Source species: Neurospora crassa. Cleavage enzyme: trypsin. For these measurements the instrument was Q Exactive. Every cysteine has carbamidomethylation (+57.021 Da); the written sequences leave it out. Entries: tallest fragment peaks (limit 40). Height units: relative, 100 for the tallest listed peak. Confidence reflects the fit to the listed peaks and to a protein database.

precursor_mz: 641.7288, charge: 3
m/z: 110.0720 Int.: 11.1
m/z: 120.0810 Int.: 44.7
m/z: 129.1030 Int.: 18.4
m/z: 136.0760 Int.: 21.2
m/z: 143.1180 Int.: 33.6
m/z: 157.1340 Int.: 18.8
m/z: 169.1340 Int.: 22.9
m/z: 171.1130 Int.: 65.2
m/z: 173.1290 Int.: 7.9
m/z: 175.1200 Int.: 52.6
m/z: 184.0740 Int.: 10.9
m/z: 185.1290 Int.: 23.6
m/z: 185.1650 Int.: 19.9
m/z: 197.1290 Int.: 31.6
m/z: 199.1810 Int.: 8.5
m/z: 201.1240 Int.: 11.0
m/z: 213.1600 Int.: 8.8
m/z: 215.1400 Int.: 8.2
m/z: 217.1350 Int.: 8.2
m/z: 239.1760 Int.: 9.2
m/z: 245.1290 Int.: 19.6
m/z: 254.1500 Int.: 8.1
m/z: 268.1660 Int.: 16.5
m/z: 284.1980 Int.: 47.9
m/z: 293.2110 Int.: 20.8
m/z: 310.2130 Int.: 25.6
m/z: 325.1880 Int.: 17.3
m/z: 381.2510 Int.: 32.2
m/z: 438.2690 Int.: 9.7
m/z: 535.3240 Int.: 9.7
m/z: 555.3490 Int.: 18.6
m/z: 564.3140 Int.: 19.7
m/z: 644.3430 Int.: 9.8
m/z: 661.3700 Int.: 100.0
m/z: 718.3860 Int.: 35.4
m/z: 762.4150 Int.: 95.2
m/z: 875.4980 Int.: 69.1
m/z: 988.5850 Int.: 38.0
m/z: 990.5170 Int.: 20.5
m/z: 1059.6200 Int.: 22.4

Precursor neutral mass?
1922.165 Da = 3 × (m/z − 1.00728).

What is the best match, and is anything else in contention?
1) VAIVTAPVLALLTPFLER [0.99]

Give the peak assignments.
661.37 [y5], 762.42 [y6], 875.50 [y7], 171.11 [b2], 175.12 [y1], 284.20 [b3], 120.08 [immonium F], 988.59 [y8], 143.12 [a2], 381.25 [APVL internal], 197.13 [PV internal], 310.21 [PVL internal], 185.13 [AI internal], 169.13 [PV-CO internal], 1059.62 [y9], 185.17 [IV-CO internal], 564.31 [y4], 245.13 [PF internal], 157.13 [AI-CO internal], 555.35 [b6], 268.17 [APV internal], 201.12 [VT internal], 644.34 [y5-NH3], 213.16 [IV internal], 215.14 [LT internal], 217.14 [PF-CO internal], 173.13 [VT-CO internal]